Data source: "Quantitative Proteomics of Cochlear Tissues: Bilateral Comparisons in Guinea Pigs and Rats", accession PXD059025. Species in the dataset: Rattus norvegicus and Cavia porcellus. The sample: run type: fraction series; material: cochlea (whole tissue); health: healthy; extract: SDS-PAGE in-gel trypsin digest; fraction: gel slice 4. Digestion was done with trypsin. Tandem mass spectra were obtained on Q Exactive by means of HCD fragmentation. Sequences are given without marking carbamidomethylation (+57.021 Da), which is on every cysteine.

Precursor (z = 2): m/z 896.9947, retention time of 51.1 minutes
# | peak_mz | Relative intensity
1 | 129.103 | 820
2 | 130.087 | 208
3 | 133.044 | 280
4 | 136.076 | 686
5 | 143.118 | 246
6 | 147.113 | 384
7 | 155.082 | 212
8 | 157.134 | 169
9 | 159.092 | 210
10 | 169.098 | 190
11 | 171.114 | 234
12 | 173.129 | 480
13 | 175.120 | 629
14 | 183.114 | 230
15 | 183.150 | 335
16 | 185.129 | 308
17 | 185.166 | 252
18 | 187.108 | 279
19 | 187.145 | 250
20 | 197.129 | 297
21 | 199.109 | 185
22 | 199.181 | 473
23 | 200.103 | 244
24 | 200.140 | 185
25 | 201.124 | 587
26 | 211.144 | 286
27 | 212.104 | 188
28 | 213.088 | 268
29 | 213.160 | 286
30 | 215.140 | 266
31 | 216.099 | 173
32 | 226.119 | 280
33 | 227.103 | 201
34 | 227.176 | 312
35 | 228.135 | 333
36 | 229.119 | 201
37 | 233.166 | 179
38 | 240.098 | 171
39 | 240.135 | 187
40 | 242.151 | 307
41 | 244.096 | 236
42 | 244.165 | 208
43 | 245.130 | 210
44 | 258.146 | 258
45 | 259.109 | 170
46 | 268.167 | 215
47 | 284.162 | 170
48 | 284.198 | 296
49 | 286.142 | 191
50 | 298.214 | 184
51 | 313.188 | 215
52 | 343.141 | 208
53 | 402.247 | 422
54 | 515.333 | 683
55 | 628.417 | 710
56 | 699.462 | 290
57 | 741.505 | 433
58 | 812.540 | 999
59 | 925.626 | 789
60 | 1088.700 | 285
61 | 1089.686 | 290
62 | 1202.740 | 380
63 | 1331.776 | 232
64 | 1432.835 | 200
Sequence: LSCTENYLALILNRL
Probability: 99%
Next best: none in contention
Mods: only the fixed ones | Formula: C79H133N21O24S | Backbone bonds with an ion: 11 of 14 | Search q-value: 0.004 | Source protein: Albumin (ALB, Q6WDN9) | Position in protein: 470-484 | Species: Cavia porcellus | Measured neutral mass: 1791.975 Da | Order not fixed by the main ion series: L1-S2, N13-L15
Labelled peaks: 133.044 (imm C(cam)) | 136.076 (imm Y) | 173.129 (a_2) | 183.114 (b_2-H2O) | 201.124 (b_2) | 298.214 (internal-LAL) | 343.141 (b_3-H2O) | 402.247 (y_3) | 515.333 (y_4) | 628.417 (y_5) | 741.505 (y_6) | 812.540 (y_7) | 925.626 (y_8) | 1088.700 (y_9) | 1202.740 (y_10) | 1331.776 (y_11) | 1432.835 (y_12)